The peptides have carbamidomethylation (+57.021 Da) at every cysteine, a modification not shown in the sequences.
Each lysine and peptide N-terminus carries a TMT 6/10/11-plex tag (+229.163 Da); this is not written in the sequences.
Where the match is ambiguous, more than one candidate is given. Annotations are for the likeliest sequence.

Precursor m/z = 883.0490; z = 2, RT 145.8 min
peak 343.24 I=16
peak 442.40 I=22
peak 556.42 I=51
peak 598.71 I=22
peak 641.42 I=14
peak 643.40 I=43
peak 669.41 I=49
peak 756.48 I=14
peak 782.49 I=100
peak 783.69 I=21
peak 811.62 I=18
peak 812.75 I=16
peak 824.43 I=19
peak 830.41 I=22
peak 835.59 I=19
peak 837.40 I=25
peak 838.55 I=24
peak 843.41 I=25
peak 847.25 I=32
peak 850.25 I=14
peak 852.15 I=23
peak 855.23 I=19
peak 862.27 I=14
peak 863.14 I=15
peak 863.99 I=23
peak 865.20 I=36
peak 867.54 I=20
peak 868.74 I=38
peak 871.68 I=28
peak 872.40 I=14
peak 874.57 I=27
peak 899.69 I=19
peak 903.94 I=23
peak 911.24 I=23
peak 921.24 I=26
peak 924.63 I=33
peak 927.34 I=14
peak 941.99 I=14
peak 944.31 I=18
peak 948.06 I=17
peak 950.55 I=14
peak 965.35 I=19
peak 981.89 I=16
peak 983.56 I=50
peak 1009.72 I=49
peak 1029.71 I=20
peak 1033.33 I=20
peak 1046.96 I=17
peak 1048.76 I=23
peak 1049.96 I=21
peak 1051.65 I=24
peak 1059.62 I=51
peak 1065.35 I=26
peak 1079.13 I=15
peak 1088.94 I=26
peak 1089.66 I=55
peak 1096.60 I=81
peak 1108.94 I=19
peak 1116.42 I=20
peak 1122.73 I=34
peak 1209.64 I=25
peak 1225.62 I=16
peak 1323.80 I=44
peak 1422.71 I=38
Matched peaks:
ion	m/z
y6	643.40
y7	756.48
y9	983.56
y10	1096.60
y11	1209.64
y12	1323.80
y13	1422.71
b1	343.24
b2	442.40
b3	556.42
b4	669.41
b5	782.49
b7	1009.72
b8	1122.73
a4	641.42
b5 13C	783.69
Ranked matches:
1) LVNILVQLPLSGNR [near certain, 99%]
Mods: only the fixed ones
Formula: C77[13C]4H142N21[15N]O21
Explained intensity: 38%
From protein: Dual E2 ubiquitin-conjugating enzyme/E3 ubiquitin-protein ligase BIRC6 (BIRC6, Q9NR09)
Residues whose order the peaks leave open: V6-Q7, P9-R14

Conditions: Sample: Homo sapiens. Sample conditions: fraction: 18. Protein cleavage by trypsin. Instrument: Orbitrap Fusion Lumos (fragmentation by CID). Fragment tolerance: 0.5 m/z.